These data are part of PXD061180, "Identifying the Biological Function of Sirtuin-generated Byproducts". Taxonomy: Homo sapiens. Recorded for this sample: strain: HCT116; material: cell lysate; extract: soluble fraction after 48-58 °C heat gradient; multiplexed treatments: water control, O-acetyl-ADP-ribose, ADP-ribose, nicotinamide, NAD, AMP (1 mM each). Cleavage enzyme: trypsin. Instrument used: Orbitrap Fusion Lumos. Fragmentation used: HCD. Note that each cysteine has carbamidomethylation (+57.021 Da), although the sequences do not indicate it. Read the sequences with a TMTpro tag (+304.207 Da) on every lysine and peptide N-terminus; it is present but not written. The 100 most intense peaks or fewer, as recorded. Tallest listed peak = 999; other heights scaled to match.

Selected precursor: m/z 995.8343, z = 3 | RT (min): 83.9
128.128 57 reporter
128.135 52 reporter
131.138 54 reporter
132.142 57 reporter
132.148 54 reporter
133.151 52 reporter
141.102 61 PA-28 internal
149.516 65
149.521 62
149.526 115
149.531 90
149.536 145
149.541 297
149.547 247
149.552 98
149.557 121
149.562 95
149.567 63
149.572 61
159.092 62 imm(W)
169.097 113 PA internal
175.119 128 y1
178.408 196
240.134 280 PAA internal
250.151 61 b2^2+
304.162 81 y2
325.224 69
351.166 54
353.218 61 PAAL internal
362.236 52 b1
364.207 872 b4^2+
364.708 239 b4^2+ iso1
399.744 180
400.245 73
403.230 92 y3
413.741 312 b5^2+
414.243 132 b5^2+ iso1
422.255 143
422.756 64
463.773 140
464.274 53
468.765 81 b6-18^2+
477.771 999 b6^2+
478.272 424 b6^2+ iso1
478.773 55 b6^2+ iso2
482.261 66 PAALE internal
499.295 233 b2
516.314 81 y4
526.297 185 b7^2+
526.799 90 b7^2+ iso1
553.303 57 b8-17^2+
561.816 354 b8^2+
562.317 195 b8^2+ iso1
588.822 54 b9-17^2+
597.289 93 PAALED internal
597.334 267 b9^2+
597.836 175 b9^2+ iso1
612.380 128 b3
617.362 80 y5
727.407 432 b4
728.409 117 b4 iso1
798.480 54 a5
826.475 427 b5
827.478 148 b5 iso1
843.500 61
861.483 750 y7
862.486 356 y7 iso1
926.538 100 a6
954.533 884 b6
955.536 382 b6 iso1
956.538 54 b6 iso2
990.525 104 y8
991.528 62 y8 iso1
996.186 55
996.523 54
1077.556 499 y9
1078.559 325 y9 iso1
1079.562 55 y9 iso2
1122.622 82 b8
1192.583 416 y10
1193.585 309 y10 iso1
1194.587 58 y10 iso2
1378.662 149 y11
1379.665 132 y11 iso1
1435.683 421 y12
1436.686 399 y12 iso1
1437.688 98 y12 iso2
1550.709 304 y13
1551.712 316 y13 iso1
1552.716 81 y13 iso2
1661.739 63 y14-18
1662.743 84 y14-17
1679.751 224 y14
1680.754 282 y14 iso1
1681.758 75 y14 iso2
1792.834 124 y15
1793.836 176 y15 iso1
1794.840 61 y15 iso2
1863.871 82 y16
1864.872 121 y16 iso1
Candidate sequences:
1. GHLDVQPAALEDGWDSEPFTLVER (confident)
Elemental formula: C127[13C]7H202N32[15N]2O43
Source protein: Cytosolic non-specific dipeptidase (CNDP2, Q96KP4)
Position in protein: 98-121
Neutral mass: 2984.481 Da